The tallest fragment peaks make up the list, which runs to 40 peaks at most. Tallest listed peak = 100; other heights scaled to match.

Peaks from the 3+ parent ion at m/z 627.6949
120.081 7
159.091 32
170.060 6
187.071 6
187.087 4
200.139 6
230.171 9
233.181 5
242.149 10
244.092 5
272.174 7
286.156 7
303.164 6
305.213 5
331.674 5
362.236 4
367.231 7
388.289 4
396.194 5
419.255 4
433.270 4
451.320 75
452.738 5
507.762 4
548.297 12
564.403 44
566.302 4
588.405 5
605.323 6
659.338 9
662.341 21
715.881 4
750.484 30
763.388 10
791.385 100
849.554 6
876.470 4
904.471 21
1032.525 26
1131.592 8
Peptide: [+304.2071]-GGEGGELQVWIK[+304.2071] (99%)
Monoisotopic mass: 1880.0653 Da | Precursor mass error: -1.3 ppm | Backbone bonds with an ion: 11 of 11 | Organism: Homo sapiens
What each peak is:
120.081 7 unknown
159.091 32 immonium W
170.060 6 unknown
187.071 6 internal-GE
187.087 4 unknown
200.139 6 unknown
230.171 9 unknown
233.181 5 unknown
242.149 10 internal-LQ
244.092 5 internal-GEG
272.174 7 unknown
286.156 7 internal-VW
303.164 6 unknown
305.213 5 whole tag
331.674 5 unknown
362.236 4 b1
367.231 7 y3-NH3^2
388.289 4 unknown
396.194 5 unknown
419.255 4 b2
433.270 4 unknown
451.320 75 y1
452.738 5 unknown
507.762 4 unknown
548.297 12 b3
564.403 44 y2
566.302 4 unknown
588.405 5 unknown
605.323 6 b4
659.338 9 unknown
662.341 21 b5
715.881 4 unknown
750.484 30 y3
763.388 10 a6
791.385 100 b6
849.554 6 y4
876.470 4 a7
904.471 21 b7
1032.525 26 b8
1131.592 8 b9

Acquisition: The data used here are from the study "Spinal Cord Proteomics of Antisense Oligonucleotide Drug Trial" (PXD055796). The specimen is from Homo sapiens. Sample conditions: run type: fraction series; material: spinal cord tissue; extract: high-pH reversed-phase peptide fraction; fraction: 87. The proteins were cleaved with trypsin. Mass spectrometer Orbitrap Astral, fragmentation HCD.